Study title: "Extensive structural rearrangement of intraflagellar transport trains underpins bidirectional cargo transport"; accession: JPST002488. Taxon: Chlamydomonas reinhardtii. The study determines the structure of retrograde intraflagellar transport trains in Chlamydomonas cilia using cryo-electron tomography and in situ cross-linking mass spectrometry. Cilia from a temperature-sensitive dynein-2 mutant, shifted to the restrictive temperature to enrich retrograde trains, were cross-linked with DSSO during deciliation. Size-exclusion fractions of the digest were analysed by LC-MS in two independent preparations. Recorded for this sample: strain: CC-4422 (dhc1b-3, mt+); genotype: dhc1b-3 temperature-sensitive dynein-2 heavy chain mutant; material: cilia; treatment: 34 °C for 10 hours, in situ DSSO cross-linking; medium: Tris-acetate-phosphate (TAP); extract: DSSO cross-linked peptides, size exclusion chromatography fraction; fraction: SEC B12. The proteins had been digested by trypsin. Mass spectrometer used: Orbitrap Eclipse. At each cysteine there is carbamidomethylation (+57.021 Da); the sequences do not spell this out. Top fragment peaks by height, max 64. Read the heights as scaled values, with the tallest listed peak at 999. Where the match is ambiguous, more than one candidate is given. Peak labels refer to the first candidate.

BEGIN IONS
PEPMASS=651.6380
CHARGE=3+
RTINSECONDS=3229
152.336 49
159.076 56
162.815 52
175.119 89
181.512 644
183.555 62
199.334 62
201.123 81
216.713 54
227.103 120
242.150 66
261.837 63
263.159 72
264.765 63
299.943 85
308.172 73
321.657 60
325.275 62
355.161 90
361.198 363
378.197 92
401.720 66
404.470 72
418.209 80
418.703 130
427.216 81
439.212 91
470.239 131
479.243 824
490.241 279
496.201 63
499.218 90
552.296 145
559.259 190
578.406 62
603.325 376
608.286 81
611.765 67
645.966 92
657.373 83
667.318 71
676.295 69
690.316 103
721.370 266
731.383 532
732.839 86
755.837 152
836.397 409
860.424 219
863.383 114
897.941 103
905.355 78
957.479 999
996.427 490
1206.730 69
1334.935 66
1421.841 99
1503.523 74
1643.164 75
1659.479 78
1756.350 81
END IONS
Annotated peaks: 175.119 [y(1) +R] | 361.198 [y(2) +W] | 490.241 [y(3) +E] | 603.325 [y(4) +L] | 731.383 [y(5) +Q] | 860.424 [y(6) +E] | 957.479 [y(7) +P] | 479.243 [y(7)(2+)] | 559.259 [y(8)(2+) +C] | 608.286 [b(5)] | 721.370 [b(6) +L] | 836.397 [b(7) +D] | 418.703 [b(7)(2+)] | 996.427 [b(8) +C] | 611.765 [b(10)(2+) +PE] | 470.239 [y(7)-H2O(2+)] | 657.373 [b(6)-CH4SO] | 645.966 [p-NH3(3+)] | 227.103 [int PE] | 242.150 [int QL] | 355.161 [int PEQ]
Interpretation: KQM[Oxidation]FGLDCPEQLEWR
Reliability: 0.99
Modifications: oxidation on M3; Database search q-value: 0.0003; From protein: Abnormal spindle-like microcephaly-associated protein ASH domain-containing protein (CHLRE_07g354551v5, A0A2K3DLJ2); Location: 28-42; Residues whose order the peaks leave open: K1-G5